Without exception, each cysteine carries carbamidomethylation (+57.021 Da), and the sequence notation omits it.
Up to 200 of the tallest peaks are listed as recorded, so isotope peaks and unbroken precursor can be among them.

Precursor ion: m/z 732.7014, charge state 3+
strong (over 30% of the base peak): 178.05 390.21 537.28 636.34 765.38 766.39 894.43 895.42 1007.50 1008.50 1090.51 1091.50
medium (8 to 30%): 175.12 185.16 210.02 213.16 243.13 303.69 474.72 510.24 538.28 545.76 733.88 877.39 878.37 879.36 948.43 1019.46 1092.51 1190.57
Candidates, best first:
1. VLPHEDADAAAVLEEVFSQR, firm, 99%
PTMs: none
Calculated mass: 2195.0859 Da
Bonds covered: 12 of 19
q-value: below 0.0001
Source protein: Flavoprotein disulfide reductase (RAM_04690, A0A9R0NRT4)
Residues: 212-231
Species: Amycolatopsis mediterranei
Observed mass: 2195.082 Da
What each peak is: 175.12 = y1 | 185.16 = a2 | 213.16 = b2 | 243.13 = int LE | 390.21 = y3 | 474.72 = b9++ | 510.24 = b10++ | 537.28 = y4 | 538.28 = y4 M+1 | 545.76 = b11++ | 636.34 = y5 | 765.38 = y6 | 766.39 = y6 M+1 | 877.39 = b8 | 894.43 = y7 | 895.42 = y7 M+1 | 948.43 = b9 | 1007.50 = y8 | 1008.50 = y8 M+1 | 1019.46 = b10 | 1090.51 = b11

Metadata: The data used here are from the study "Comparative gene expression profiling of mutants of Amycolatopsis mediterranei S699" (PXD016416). Material from Amycolatopsis mediterranei S699 was analysed. Sample details: material: cells. Proteins were proteolysed with trypsin. Spectrometer: Q Exactive.